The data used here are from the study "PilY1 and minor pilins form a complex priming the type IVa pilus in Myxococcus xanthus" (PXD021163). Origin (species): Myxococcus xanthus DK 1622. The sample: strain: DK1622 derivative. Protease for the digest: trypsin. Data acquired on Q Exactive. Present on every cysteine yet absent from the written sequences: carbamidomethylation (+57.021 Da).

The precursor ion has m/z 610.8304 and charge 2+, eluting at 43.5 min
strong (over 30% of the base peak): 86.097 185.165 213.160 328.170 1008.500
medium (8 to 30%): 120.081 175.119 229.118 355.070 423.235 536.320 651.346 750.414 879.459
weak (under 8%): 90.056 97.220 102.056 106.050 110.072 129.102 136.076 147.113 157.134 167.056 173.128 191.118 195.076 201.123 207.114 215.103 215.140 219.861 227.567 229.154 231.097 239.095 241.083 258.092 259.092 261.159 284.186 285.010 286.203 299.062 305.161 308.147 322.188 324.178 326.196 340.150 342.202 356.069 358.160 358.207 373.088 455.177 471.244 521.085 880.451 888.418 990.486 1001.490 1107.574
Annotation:
175.119: y1
322.188: y2
423.235: y3
536.320: y4
651.346: y5
750.414: y6
879.459: y7
1008.500: y8
1107.574: y9
213.160: b2
342.202: b3
471.244: b4
305.161: y2-NH3
990.486: y8-H2O
185.165: a2
201.123: VE-CO internal
215.103: VD internal
215.140: LT internal
229.118: VE internal
231.097: EE-CO internal
241.083: EE-H2O internal
259.092: EE internal
340.150: VEE-H2O internal
358.160: VEE internal
86.097: imm L/I
102.056: imm E
120.081: imm F
ID: LVEEVDLTFR (confident, 99%)
Modifications: none | Formula: C55H89N13O18 | Protein match: Serine/threonine protein kinase (MXAN_7371, Q1CVU5) | Residues: 76-85 | Organism: Myxococcus xanthus | Observed mass: 1219.646 Da